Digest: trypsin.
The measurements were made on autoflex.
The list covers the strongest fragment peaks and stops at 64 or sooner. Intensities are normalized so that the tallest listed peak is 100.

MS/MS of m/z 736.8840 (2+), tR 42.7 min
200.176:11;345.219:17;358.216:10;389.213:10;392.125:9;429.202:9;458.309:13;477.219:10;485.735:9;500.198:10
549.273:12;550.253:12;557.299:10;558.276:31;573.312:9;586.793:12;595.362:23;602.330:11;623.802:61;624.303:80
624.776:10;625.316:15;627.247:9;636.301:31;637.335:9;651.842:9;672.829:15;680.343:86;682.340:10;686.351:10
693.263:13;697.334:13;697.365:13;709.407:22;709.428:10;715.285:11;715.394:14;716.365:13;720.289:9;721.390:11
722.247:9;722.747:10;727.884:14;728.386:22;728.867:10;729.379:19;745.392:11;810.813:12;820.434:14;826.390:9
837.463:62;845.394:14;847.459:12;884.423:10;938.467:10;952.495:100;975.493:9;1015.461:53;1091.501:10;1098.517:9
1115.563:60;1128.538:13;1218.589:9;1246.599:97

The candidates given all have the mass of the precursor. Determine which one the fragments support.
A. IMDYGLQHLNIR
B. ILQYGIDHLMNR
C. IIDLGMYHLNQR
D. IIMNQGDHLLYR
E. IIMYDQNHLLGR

The answer is E. The number of matched b and y ions is 1 for A, 3 for B, 3 for C, 6 for D and 15 for E.

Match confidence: 0.99
Assignments: 345.219 y3 | 358.216 b3 | 458.309 y4 | 549.273 y9-H2O++ | 558.276 y9++ | 595.362 y5 | 623.802 y10++ | 624.303 y10++ iso1 | 636.301 b5 | 680.343 y11++ | 709.407 y6 | 727.884 precursor-H2O++ | 728.386 precursor-NH3++ | 820.434 y7-NH3 | 837.463 y7 | 952.495 y8 | 1015.461 b8 | 1098.517 y9-NH3 | 1115.563 y9 | 1128.538 b9 | 1246.599 y10